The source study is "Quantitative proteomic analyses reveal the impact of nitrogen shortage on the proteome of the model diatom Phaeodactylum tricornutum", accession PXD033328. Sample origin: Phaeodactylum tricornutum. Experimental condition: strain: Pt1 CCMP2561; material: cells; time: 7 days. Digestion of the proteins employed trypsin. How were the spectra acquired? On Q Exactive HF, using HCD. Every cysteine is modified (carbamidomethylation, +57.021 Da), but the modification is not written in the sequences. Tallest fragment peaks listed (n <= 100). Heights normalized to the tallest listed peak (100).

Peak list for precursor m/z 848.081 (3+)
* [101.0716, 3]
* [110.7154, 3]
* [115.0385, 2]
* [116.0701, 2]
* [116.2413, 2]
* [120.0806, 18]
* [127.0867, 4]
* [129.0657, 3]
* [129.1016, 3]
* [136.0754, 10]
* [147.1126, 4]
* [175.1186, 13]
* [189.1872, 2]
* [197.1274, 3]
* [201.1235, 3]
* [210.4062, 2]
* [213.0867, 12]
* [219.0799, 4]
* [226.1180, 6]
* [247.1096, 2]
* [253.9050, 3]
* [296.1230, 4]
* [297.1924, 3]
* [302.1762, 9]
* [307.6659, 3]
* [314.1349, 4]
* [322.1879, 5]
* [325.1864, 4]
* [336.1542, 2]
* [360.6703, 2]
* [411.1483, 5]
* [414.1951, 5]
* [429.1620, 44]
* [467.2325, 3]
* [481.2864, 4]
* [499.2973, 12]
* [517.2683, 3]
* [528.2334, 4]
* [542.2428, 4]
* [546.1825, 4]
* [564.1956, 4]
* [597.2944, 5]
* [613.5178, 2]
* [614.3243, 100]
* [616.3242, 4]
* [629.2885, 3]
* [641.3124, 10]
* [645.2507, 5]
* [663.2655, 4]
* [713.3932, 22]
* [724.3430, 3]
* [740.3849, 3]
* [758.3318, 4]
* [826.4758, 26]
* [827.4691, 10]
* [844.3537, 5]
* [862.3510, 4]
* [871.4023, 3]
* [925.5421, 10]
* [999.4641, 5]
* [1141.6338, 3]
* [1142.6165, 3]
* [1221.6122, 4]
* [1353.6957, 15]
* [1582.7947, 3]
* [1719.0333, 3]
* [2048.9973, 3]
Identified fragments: 517.2683 (y5) | 614.3243 (y6) | 307.6659 (y6^2+) | 713.3932 (y7) | 826.4758 (y8) | 925.5421 (y9) | 1353.6957 (y13) | 219.0799 (b2) | 564.1956 (b5) | 663.2655 (b6) | 862.3510 (b8) | 597.2944 (y6-NH3) | 546.1825 (b5-H2O) | 645.2507 (b6-H2O) | 844.3537 (b8-H2O) | 129.0657 (int. GA) | 197.1274 (int. VP) | 201.1235 (int. TV) | 213.0867 (int. PD) | 226.1180 (int. PGA) | 296.1230 (int. PDT-H2O) | 314.1349 (int. PDT) | 325.1864 (int. VPGA) | 414.1951 (int. QAVD) | 429.1620 (int. PDTD) | 481.2864 (int. PGAVR) | 641.3124 (int. PDTDVL) | 101.0716 (imm(Q))
What it could be:
  M(ox)ADETVQAVDLPDTDVLVPGAVRD [90%]
Mods: oxidation on M1
Chemical formula: C107H176N28O41S
Calculated monoisotopic mass: 2541.2268 Da
Intensity explained: 64%
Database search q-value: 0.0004
Source protein: Uncharacterized protein (PTTT1_LOCUS21643, A0A8J9TC87)
Residues: 231-254
Stretches of unproven order: M1-A2, D3-T5, Q7-A8, V9-L11, P12-D15, G20-D24